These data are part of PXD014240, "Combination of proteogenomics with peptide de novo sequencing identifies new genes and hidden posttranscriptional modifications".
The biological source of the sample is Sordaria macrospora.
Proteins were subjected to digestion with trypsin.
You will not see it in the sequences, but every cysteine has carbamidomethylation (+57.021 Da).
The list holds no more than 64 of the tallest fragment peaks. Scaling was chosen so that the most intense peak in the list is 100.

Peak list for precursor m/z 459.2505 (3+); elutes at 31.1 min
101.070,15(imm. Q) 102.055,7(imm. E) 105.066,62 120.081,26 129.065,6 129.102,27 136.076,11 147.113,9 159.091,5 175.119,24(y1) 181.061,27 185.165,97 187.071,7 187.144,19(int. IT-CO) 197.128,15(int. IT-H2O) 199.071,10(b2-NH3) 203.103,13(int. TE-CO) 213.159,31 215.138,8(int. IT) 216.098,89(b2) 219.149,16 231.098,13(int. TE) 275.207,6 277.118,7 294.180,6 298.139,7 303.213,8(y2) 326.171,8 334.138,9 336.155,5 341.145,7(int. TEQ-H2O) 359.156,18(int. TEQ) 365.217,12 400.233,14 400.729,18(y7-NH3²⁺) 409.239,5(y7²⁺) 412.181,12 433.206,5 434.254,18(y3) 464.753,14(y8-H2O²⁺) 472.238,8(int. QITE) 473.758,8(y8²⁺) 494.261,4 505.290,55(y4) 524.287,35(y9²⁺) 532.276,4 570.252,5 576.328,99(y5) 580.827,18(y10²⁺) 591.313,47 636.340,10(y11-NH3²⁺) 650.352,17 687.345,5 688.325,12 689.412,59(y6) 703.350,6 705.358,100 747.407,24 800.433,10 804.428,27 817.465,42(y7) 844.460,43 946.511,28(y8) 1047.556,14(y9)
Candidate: SQITEQLAAMKR - 99%
Modifications: none
Backbone bonds with an ion: 10 of 11
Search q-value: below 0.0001
Protein: Eukaryotic translation initiation factor 3 subunit L (SMACR_00095, A0A8S8ZTP2)
Precursor neutral mass: 1374.730 Da
Likely interfering peptide: VFEGVPPPYDKK/3 at m/z 459.24, with 147.113 = y1, 275.207 = y2, 433.206 = b4, 532.276 = b5, 650.352 = y5, 747.407 = y6, 844.460 = y7